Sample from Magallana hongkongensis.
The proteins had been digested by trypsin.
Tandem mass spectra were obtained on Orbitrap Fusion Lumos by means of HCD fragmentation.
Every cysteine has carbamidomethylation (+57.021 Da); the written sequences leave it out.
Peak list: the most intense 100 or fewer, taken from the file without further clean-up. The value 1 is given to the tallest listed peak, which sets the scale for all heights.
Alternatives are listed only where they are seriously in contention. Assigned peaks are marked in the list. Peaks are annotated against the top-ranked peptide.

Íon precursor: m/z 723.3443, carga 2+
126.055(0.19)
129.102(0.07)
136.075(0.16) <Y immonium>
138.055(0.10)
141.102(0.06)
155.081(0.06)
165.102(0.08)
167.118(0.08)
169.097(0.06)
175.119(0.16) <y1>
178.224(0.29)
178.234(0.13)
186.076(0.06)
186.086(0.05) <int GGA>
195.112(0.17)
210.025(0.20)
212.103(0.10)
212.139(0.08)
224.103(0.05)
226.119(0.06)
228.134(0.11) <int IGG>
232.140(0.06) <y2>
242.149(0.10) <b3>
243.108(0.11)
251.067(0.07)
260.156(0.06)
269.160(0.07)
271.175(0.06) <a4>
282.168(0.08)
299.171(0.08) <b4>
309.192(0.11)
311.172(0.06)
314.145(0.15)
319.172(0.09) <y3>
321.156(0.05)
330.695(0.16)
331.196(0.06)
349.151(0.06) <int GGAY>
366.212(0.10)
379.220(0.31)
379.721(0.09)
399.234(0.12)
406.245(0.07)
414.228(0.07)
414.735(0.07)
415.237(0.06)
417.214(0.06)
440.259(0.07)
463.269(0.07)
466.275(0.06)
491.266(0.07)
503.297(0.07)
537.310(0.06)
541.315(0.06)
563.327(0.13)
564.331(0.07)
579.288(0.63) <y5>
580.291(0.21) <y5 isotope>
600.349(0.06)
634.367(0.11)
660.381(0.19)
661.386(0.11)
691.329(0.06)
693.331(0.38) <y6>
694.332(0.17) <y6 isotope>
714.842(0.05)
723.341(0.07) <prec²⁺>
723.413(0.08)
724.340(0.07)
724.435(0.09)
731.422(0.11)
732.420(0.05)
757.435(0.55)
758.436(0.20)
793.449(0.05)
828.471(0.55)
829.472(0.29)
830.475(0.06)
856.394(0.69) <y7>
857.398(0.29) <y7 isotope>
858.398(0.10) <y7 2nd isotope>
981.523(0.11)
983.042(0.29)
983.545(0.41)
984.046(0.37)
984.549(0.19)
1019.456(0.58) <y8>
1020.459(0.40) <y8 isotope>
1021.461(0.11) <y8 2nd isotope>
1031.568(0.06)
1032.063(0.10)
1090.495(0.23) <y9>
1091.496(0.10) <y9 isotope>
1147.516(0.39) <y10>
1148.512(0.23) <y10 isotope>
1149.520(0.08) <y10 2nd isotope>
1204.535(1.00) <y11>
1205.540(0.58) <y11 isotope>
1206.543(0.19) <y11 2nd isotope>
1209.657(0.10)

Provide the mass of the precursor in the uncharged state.
Computed: 1444.674 Da. Method: (m/z − 1.00728) × 2.

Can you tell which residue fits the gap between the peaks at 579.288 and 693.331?
The gap comes to 114.043. The residue that fits is asparagine (N), residue mass 114.043.

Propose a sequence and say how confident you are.
GAIGGAYYNPYSGR
Conf.: very strong

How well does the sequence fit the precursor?
The error is +0.4 ppm relative to the theoretical m/z of 723.3440.